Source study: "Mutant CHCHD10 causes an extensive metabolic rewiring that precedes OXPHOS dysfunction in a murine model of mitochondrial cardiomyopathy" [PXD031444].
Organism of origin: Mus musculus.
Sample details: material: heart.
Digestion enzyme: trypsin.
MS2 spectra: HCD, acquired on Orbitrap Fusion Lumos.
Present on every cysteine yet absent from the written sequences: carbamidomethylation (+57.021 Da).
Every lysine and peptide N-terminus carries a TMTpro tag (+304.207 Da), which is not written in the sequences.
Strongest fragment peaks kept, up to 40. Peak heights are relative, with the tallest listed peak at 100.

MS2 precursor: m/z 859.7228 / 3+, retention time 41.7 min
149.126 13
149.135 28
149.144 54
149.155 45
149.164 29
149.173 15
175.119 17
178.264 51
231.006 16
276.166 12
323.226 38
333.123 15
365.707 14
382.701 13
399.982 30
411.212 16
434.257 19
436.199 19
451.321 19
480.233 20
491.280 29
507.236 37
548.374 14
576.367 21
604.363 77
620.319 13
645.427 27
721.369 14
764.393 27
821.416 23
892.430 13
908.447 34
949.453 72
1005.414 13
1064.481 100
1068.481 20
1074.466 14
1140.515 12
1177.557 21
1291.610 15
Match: EGICGSCAM[Oxidation]NIN[Deamidated]GGNTLACTR
Match probability: 99%
Chemical formula: C94[13C]7H170N30[15N]2O38S4 | Explained intensity: 55% | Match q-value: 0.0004 | Protein match: Succinate dehydrogenase [ubiquinone] iron-sulfur subunit, mitochondrial (Sdhb, Q9CQA3) | Protein positions: 97-117 | Observed mass: 2576.147 Da | Stretches of unproven order: A8-M9, G14-N15
Fragment ions:
mz,ion
175.119,y(1)
276.166,y(2)
333.123,AM[Oxidation]N internal
434.257,b(1)
436.199,y(3)
491.280,b(2)
507.236,y(4)
576.367,a(3)
604.363,b(3)
620.319,y(5)
721.369,y(6)
764.393,b(4)
821.416,b(5)
892.430,y(8)
908.447,b(6)
949.453,y(9)
1064.481,y(10)
1068.481,b(7)
1177.557,y(11)
1291.610,y(12)